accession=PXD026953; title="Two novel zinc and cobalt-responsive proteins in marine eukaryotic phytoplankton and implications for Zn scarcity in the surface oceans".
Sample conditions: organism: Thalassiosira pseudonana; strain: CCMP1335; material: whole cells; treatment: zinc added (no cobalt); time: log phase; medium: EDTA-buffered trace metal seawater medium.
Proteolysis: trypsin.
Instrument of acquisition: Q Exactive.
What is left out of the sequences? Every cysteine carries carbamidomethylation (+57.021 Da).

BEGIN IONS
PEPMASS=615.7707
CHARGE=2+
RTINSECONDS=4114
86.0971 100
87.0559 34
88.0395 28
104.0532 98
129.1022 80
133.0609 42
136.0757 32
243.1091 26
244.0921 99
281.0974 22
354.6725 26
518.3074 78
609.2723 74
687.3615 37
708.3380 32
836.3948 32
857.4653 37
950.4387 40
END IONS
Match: HGQTGQVQNMM (90%)
Modified residues: none; Calculated monoisotopic mass: 1229.5281 Da; Explained intensity: 39%; Bond coverage: 4 of 10; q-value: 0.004; Cleavage: one end was not made by the enzyme; Stretches of unproven order: H1-Q6
Labelled peaks:
281.0974  y2
609.2723  b6
708.3380  b7
354.6725  b7++
836.3948  b8
950.4387  b9
87.0559  imm N
104.0532  imm M